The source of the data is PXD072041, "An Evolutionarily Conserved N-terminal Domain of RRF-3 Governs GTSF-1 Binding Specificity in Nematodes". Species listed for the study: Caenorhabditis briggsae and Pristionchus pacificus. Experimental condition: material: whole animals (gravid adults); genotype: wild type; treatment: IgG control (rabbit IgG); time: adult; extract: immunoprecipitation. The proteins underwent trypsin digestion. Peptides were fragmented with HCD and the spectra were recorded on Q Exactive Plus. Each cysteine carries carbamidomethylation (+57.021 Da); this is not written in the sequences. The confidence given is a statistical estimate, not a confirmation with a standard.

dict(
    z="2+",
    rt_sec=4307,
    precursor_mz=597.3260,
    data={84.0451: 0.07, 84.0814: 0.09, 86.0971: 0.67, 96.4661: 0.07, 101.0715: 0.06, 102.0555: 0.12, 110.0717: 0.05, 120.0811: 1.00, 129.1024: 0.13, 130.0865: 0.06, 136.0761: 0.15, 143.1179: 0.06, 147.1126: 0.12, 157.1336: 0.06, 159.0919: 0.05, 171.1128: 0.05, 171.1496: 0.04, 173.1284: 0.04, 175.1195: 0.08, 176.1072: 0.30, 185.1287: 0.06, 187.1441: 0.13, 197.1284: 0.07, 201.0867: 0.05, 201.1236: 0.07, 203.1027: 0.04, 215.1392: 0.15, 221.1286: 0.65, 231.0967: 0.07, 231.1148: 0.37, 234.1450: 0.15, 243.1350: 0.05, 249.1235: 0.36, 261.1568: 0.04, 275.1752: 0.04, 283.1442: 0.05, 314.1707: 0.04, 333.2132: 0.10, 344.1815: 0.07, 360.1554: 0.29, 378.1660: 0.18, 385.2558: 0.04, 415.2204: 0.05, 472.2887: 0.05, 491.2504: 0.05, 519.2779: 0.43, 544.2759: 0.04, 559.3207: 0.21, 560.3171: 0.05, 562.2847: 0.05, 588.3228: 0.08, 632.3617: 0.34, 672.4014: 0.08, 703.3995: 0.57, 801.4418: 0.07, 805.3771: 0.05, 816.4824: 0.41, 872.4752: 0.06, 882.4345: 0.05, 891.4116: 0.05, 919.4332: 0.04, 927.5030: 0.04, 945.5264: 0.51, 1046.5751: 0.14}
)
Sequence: FTELAIGEVSK, 0.99
Mods: none
Theoretical neutral mass: 1192.6340 Da
Matched intensity: 79%
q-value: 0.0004
Protein match: Na(+)/K(+)-exchanging ATPase (WBGene00100369, A0A2A6CJI4)
Residues: 731-741
Species: Pristionchus pacificus
Residues the ladder does not order: G7-E8
Peak assignments: 84.05 is imm. E-H2O, 84.08 is imm. K-NH3, 86.10 is imm. L/I, 102.06 is imm. E, 120.08 is imm. F, 129.10 is y1-H2O, 130.09 is y1-NH3, 143.12 is int(IG-CO), 147.11 is y1, 157.13 is int(LA-CO), 171.11 is int(IG), 185.13 is int(LA), 203.10 is int(TE-CO), 215.14 is int(EL-CO), 221.13 is a2, 231.10 is int(TE), 231.11 is b2-H2O, 234.15 is y2, 243.14 is int(EL), 249.12 is b2, 314.17 is int(ELA), 333.21 is y3, 344.18 is int(TEL), 360.16 is b3-H2O, 378.17 is b3, 415.22 is int(TELA), 491.25 is b4, 519.28 is y5, 544.28 is b5-H2O, 562.28 is b5, 588.32 is precursor-H2O++, 632.36 is y6, 703.40 is y7, 816.48 is y8, 945.53 is y9, 1046.58 is y10